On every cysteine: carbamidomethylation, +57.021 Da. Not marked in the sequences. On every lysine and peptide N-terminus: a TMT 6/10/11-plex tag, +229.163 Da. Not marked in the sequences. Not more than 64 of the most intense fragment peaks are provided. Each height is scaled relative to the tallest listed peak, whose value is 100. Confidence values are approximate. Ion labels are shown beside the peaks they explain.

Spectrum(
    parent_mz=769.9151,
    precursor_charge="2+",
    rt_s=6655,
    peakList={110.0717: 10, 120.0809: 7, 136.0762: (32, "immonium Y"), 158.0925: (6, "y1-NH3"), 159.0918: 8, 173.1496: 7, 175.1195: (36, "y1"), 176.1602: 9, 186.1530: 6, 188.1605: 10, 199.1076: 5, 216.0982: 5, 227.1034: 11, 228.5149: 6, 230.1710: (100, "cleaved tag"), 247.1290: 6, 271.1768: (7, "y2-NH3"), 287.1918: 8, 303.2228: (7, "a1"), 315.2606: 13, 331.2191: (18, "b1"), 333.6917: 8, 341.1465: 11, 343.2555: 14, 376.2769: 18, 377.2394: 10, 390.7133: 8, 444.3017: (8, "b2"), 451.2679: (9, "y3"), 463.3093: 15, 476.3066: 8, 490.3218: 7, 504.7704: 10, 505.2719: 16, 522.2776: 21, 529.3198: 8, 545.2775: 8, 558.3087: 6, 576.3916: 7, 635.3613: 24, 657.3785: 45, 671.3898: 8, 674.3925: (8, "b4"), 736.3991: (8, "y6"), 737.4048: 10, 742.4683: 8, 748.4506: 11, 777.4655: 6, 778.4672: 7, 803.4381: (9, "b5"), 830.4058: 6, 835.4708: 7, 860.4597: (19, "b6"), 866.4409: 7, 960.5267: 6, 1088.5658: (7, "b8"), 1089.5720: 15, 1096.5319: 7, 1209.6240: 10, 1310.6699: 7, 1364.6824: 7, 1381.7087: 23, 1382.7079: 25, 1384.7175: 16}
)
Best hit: TLTEEGVEYLR
Match confidence: 0.99
Molecular formula: C65[13C]4H112N15[15N]O23
Monoisotopic mass: 1537.8191 Da
Precursor mass error: -2.2 ppm
Explained intensity: 34%
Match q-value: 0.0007
Peptide ends: one end was not made by the enzyme

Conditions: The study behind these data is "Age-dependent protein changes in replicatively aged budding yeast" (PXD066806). This one is from Saccharomyces cerevisiae. The study asks which nuclear proteins change in abundance in the earliest stages of replicative aging in budding yeast. Nuclei from young daughter cells (about 0-2 generations) and moderately aged mother cells (about 6-7 generations) from mini-chemostat aging devices were compared by TMT proteomics, with 5 biological replicates per group multiplexed together. Recorded for this sample: strain: BY4743 (diploid); material: isolated nuclei. The protein sample was treated with trypsin for digestion. For these measurements the instrument was Q Exactive.